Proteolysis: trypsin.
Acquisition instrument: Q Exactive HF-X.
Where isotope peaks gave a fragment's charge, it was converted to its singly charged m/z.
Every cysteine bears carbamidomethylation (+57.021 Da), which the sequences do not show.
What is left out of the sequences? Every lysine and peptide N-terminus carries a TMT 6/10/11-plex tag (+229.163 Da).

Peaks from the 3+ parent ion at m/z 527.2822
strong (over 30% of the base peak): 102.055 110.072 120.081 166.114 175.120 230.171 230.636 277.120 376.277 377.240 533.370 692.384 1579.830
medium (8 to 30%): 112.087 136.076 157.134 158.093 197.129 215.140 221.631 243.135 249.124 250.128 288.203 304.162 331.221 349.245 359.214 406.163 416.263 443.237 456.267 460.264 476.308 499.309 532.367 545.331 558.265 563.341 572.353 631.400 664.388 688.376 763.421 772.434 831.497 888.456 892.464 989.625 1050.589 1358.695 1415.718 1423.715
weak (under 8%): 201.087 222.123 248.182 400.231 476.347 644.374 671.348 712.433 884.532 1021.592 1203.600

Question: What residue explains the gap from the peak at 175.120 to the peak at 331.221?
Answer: The residue mass of arginine (R) is 156.101, which matches the gap of 156.101.

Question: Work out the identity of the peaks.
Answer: 102.055: Imm-E | 112.087: Imm-R-NH3 | 120.081: Imm-F | 158.093: y1-NH3 | 166.114: y2++ | 175.120: y1 | 201.087: int EA | 215.140: int EL-CO | 221.631: y3-H2O++ | 222.123: y3-NH3++ | 230.171: tag ion | 230.636: y3++ | 243.135: int EL | 331.221: y2 | 349.245: a1 | 377.240: b1 | 443.237: y3-NH3 | 460.264: y3 | 476.308: b2 | 545.331: b3-H2O | 558.265: y4-NH3 | 563.341: b3 | 664.388: a4 | 671.348: y5-NH3 | 688.376: y5 | 692.384: b4 | 763.421: b5 | 888.456: y7 | 892.464: b6 | 1203.600: y10 | 1579.830: precursor

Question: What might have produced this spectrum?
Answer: {"FVSEAELDERR": 0.99}